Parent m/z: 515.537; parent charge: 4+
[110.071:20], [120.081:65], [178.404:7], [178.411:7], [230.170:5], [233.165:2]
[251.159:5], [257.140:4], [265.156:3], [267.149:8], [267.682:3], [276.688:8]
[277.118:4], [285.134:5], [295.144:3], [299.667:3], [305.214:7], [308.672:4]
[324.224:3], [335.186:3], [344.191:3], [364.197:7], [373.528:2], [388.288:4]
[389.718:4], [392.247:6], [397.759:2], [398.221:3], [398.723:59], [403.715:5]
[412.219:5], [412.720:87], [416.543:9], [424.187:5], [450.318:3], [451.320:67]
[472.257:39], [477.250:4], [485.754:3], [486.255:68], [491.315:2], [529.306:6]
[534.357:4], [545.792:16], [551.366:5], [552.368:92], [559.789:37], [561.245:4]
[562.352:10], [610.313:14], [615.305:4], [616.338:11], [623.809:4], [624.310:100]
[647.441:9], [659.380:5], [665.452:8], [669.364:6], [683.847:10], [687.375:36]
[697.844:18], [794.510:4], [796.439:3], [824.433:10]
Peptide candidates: {"(tmtpro)-SHSAHFFEFLTK(tmtpro)": "99%"}
Calculated monoisotopic mass: 2058.1184 Da | Intensity explained: 78% | Cleavages seen: 11 of 11 | Measured neutral mass: 2058.119 Da | Order not fixed by the main ion series: none
Fragment ions:
624.310  b8(2+)
552.368  y2
412.720  b5(2+)
486.255  b6(2+)
451.320  y1
120.081  F immonium
559.789  b7(2+)
687.375  b4
110.071  H immonium
697.844  b9(2+)
616.338  b3
824.433  b5
647.441  y3-H2O
416.543  b8(3+)
267.149  internal-FF-CO
276.688  y2(2+)
665.452  y3
305.214  cleaved tag
529.306  b2
669.364  b4-H2O
392.247  b1
285.134  internal-HF
424.187  internal-FFE
403.715  b5-H2O(2+)
659.380  a4
534.357  y2-H2O
561.245  internal-HFFE
308.672  b3(2+)
477.250  b6-H2O(2+)
277.118  internal-FE
794.510  y4-H2O
257.140  internal-HF-CO
615.305  b8-H2O(2+)
324.224  y3-H2O(2+)
344.191  b4(2+)
265.156  b2(2+)
295.144  internal-FF
299.667  b3-H2O(2+)
335.186  b4-H2O(2+)
267.682  y2-H2O(2+)
796.439  a5
373.528  b7(3+)
397.759  y4-H2O(2+)

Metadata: In terms of species, the sample is from Homo sapiens. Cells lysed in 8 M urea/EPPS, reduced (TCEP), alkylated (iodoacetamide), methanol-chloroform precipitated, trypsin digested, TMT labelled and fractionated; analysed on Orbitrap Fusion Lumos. Protein cleavage by trypsin. Spectra were acquired by HCD fragmentation; the instrument was Orbitrap Fusion Lumos.